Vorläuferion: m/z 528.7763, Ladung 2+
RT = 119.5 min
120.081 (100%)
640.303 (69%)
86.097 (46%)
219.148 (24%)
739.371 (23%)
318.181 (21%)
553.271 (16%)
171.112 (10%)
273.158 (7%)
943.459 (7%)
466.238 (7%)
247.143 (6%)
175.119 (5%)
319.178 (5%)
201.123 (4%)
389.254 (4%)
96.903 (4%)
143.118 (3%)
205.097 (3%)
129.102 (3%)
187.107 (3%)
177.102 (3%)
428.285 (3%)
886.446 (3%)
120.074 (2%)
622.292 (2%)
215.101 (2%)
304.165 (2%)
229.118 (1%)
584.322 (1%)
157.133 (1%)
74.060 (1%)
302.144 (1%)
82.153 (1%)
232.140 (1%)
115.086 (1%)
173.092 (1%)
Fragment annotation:
y1 +R 175.119
y2 +G 232.140
y4 +FS 466.238
y5 +S 553.271
y6 +S 640.303
y7 +V 739.371
y8 +F 886.446
y9 +G 943.459
b2 +LG 171.112
b3 +F 318.181
y3-17 302.144
y6-18 622.292
a2 143.118
int. GF-28 177.102
int. VS 187.107
int. GF 205.097
int. FV-28 219.148
int. FV 247.143
int. GFV 304.165
imm L/I 86.097
imm F 120.081
Rank 1: LGFVSSFSGR, confident, 99%
Theoretical neutral mass: 1055.5400 Da | Intensity explained: 89% | Bond coverage: 8 of 9 | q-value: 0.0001 | Measured neutral mass: 1055.538 Da | Residues whose order the peaks leave open: F7-S8

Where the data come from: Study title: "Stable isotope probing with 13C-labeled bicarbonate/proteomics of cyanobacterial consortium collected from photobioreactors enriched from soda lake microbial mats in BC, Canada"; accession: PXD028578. The enzyme used for digestion was trypsin. The peptide ions were fragmented by HCD; the mass spectrometer was Q Exactive.